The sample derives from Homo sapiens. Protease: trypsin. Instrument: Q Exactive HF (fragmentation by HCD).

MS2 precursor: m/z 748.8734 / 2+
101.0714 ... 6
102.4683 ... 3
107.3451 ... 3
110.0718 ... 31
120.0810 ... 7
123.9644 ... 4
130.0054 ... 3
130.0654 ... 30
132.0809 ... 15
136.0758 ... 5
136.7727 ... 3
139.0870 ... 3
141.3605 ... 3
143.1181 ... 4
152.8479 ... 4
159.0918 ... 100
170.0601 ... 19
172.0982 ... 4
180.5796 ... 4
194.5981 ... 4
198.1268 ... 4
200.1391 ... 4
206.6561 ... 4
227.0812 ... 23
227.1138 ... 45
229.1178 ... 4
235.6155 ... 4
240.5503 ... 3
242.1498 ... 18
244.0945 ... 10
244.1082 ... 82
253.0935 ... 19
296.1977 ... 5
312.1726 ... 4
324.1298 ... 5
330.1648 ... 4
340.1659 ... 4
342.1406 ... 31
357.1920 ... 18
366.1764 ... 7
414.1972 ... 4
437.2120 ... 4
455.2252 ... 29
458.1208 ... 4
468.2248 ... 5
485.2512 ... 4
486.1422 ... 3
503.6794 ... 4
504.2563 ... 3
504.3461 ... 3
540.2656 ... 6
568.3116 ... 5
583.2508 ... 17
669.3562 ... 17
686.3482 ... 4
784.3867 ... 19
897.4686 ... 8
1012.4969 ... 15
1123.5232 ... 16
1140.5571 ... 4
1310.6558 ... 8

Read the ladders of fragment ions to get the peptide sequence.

For precursor m/z 748.8734 and charge 2+: neutral mass 1495.732 Da.

Starting from water plus a proton (19.018), the y series reads from the C-terminus:
y2 227.1138: +208.0960 = a gap that could be A + H
y3 342.1406: +115.0268 = D
y4 455.2252: +113.0846 = L/I
y5 568.3116: +113.0864 = L/I
y6 669.3562: +101.0446 = T
y7 784.3867: +115.0305 = D
y8 897.4686: +113.0819 = L/I
y9 1012.4969: +115.0283 = D
y10 1140.5571: +128.0602 = Q
y12 1310.6558: +170.0987 = a gap that could be A + V, or G + L/I
Step from the final y ion to the whole peptide (MH+): 186.08 = W

b ladder (N-terminus first), start = proton (1.007):
b2 244.1082: +243.1009 = a gap that could be D + Q, or E + N, or G + W
b3 357.1920: +113.0838 = L/I
b4 485.2512: +128.0592 = Q

Given the precursor mass, the b ion at 244.1082 and the y ion at 1310.6558 break bonds that are 57.02 apart: G

From these steps alone: WGLQDLDTLLD(208.0960 Da). Each L may be isoleucine.

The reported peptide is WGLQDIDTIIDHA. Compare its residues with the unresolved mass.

208.0960: HA, 208.096 by calculation
Its calculated mass is 1495.731 Da, and the precursor gives 1495.732.

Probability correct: 99%
Identified fragments: 101.0714 immonium Q; 110.0718 immonium H; 159.0918 immonium W; 227.1138 y2; 229.1178 int DI; 242.1498 int LQ; 244.0945 int QD; 244.1082 b2; 253.0935 int DH; 324.1298 y3-18; 330.1648 int IDT; 342.1406 y3; 357.1920 b3; 366.1764 int IDH; 414.1972 int GLQD; 437.2120 y4-18; 455.2252 y4; 468.2248 b4-17; 485.2512 b4; 568.3116 y5; 583.2508 b5-17; 669.3562 y6; 784.3867 y7; 897.4686 y8; 1012.4969 y9; 1123.5232 y10-17; 1140.5571 y10; 1310.6558 y12